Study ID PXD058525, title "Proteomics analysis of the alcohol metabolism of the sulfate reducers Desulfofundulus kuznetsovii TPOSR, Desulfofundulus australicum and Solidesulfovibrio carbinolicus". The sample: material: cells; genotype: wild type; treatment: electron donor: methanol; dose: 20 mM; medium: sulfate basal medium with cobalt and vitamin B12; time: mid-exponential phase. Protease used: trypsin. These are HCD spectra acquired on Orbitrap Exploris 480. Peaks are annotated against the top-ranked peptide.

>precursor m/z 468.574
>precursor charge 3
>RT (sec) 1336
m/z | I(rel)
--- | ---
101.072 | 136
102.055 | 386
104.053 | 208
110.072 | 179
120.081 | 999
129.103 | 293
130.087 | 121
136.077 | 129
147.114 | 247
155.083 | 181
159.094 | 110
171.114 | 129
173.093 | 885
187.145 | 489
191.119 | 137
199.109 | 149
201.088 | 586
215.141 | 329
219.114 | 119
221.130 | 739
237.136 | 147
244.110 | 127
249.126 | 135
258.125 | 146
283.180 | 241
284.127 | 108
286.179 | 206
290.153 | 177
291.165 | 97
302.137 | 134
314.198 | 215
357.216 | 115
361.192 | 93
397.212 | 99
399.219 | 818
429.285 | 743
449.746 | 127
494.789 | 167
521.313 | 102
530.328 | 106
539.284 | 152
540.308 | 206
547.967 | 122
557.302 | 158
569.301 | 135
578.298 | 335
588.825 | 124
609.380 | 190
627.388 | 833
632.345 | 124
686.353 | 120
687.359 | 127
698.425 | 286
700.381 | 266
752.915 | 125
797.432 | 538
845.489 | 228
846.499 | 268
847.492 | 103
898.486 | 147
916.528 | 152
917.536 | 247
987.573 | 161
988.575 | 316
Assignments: 700.381 y6+; 797.432 y7+; 399.219 y7++; 898.486 y8+; 449.746 y8++; 578.298 y10++; 249.126 b2+; 569.301 y10-H2O++; 221.130 a2+; 120.081 imm. F; 159.094 imm. W
Peptide call: TFAWTPPKDANR (confidence 90%)
Modifications: none
Formula: C64H94N18O18
Calculated monoisotopic mass: 1402.6993 Da
Probable second peptide in the scan: AETLAAFAPTPGKK (3+), giving 147.114 y1+; 201.088 b2+; 302.137 b3+; 429.285 y4+; 557.302 b6+; 627.388 y6+; 698.425 y7+; 916.528 y9+; 987.573 y10+